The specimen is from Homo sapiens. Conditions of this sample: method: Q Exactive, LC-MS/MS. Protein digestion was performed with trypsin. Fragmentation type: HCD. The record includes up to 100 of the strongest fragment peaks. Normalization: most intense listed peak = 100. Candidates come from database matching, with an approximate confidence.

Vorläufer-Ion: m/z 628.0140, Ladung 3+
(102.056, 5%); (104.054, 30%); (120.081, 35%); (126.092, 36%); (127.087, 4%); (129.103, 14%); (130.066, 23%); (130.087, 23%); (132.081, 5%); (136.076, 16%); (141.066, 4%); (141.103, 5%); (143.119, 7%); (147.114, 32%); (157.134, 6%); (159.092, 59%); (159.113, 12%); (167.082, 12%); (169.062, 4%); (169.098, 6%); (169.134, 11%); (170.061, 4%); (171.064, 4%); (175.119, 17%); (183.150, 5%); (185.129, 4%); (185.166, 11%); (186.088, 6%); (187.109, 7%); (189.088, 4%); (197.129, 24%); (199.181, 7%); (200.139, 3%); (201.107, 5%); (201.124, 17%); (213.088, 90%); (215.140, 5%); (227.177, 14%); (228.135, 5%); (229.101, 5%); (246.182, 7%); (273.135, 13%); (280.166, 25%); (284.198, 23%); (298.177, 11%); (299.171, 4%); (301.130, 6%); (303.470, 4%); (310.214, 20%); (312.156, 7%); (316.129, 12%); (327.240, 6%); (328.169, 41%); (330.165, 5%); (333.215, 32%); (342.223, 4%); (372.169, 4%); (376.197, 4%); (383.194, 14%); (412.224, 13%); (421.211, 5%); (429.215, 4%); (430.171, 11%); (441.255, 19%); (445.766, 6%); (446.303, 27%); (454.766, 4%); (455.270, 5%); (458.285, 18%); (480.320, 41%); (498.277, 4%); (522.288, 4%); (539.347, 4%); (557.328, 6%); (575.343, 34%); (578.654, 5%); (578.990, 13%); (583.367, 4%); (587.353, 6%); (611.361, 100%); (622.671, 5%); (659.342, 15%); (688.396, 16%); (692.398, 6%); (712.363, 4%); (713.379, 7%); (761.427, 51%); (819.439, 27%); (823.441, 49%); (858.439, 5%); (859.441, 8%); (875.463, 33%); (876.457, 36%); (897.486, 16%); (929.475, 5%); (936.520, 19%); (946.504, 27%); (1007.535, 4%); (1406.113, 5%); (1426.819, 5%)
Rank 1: MPVIK[Acetyl]PDIANWELSVK
How sure: 0.50
Next best: [Acetyl]-MPVIKPDIANWELSVK (0.50)
These differ only in where the modification sits.
From protein: Propionyl-CoA carboxylase alpha chain, mitochondrial (PCCA, P05165)
Precursor neutral mass: 1881.020 Da
Marked peaks under the best match:
ion	m/z
b5	611.36
PD internal	213.09
imm. W	159.09
y6	761.43
b7	823.44
b3	328.17
PVIK[Acetyl] internal	480.32
imm. K(ac)-NH3	126.09
y5	575.34
y7	875.46
y1	147.11
y3	333.22
imm. M	104.05
y8	946.50
y4	446.30
PV internal	197.13
y1-NH3	130.09
IK[Acetyl] internal	284.20
PVI internal	310.21
b8	936.52
b4	441.26
LS internal	201.12
y1-H2O	129.10
K[Acetyl]PD internal	383.19
b7 2+	412.22
NW-CO internal	273.14
SV-CO internal	159.11
WE internal	316.13
PV-CO internal	169.13
NWE internal	430.17
imm. K(ac)	143.12
y2	246.18
SV internal	187.11
ELS-H2O internal	312.16
NW internal	301.13
IA-CO internal	157.13
AN internal	186.09
PVIK[Acetyl]PD internal	692.40
y5-H2O	557.33
SV-H2O internal	169.10
b2	229.10
y4-NH3 2+	215.14
y7-NH3	858.44
a2	201.11
imm. E	102.06
y8-NH3	929.48
ELS internal	330.17
a5	583.37
ANW internal	372.17
IAN internal	299.17
WEL internal	429.22
IA internal	185.13